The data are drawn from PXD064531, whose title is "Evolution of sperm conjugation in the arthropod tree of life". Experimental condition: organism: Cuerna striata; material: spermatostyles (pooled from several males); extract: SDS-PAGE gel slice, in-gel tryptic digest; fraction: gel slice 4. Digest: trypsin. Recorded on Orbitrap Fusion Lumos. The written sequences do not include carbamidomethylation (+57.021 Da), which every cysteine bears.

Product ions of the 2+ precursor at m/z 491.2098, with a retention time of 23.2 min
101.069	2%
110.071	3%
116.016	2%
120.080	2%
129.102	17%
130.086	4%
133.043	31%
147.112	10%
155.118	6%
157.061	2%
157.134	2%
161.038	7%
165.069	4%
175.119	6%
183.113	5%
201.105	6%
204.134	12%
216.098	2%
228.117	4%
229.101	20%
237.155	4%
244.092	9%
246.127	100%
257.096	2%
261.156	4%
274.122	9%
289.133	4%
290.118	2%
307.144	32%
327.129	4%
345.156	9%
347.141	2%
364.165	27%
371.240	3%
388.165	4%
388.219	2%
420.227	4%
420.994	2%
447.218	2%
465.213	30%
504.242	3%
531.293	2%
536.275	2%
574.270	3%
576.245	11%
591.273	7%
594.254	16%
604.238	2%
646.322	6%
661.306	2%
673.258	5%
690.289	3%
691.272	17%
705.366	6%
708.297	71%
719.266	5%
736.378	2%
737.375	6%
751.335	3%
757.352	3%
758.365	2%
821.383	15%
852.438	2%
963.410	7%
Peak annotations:
m/z 129.102: y1-H2O
m/z 130.086: y1-NH3
m/z 133.043: a1
m/z 147.112: y1
m/z 204.134: y2
m/z 216.098: NE-CO internal
m/z 244.092: NE internal
m/z 246.127: a2
m/z 274.122: b2
m/z 347.141: y3-NH3
m/z 364.165: y3
m/z 388.165: b3
m/z 465.213: y4
m/z 576.245: y5-H2O
m/z 594.254: y5
m/z 690.289: y6-H2O
m/z 691.272: y6-NH3
m/z 708.297: y6
m/z 821.383: y7
Sequences that fit:
- CLNETCGK	very strong, 99%
Chemical formula: C37H64N12O15S2 | Theoretical neutral mass: 980.4056 Da | Matched intensity: 64% | Bond coverage: 7 of 7 | Measured neutral mass: 980.405 Da | Order not shown by the fragments: none